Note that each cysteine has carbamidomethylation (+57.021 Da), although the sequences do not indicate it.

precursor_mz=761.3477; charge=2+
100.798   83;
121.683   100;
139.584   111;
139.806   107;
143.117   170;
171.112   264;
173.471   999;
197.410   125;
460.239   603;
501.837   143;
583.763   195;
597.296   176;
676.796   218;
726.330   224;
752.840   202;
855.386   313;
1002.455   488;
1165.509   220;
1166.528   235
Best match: AVADYFEEHPESK (confident)
Modified residues: none; Chemical formula: C68H96N16O24; Calculated mass: 1520.6783 Da; Matched intensity: 53%; Cleavages seen: 7 of 12; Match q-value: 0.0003; Order not fixed by the main ion series: A1-V2, A3-D4, P10-K13
Ion assignments:
- y4, 460.239
- y5, 597.296
- y6, 726.330
- y7, 855.386
- y8, 1002.455
- y9, 1165.509
- b2, 171.112
- a2, 143.117
- precursor-NH3^2+, 752.840

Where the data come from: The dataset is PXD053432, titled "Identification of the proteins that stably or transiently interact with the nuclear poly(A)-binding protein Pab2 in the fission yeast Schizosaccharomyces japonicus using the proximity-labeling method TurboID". The sample analysed here came from Schizosaccharomyces japonicus. Conditions of this sample: material: vegetative cells; genotype: Pab2-TurboID fusion; treatment: bait: Pab2-TurboID proximity labeling; extract: streptavidin enrichment of biotinylated proteins. The peptides result from digestion with trypsin. The peptide ions were fragmented by HCD; the mass spectrometer was Orbitrap Fusion.